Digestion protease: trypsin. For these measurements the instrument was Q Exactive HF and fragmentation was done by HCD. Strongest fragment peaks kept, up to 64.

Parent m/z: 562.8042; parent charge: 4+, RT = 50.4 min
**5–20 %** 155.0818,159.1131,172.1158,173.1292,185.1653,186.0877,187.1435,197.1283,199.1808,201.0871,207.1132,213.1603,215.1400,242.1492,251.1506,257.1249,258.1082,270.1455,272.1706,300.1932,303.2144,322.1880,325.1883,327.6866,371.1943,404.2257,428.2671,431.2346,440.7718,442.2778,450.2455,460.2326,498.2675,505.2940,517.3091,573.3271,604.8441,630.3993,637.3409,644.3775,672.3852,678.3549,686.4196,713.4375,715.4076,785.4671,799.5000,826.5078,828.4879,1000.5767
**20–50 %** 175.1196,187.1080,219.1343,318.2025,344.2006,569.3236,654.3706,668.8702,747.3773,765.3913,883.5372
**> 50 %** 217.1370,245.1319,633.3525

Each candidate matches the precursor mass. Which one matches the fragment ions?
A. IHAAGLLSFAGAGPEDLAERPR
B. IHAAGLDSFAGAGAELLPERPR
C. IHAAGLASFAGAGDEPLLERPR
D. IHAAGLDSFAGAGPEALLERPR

Choice B, IHAAGLDSFAGAGAELLPERPR.

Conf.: 99%
Fragment matches:
y12++: 633.3525
y13++: 668.8702
y10++: 569.3236
y1: 175.1196
b8-H2O: 747.3773
b8: 765.3913
y5: 654.3706
y5-NH3: 637.3409
b2: 251.1506
y3: 428.2671
b7: 678.3549
y11++: 604.8441
b5: 450.2455
y2: 272.1706
b3: 322.1880
y7++: 440.7718
y5++: 327.6866
int. GAE: 258.1082
y8++: 505.2940
int. AGL: 242.1492
int. GAEL: 371.1943
int. GAG: 186.0877
int. AGAG: 257.1249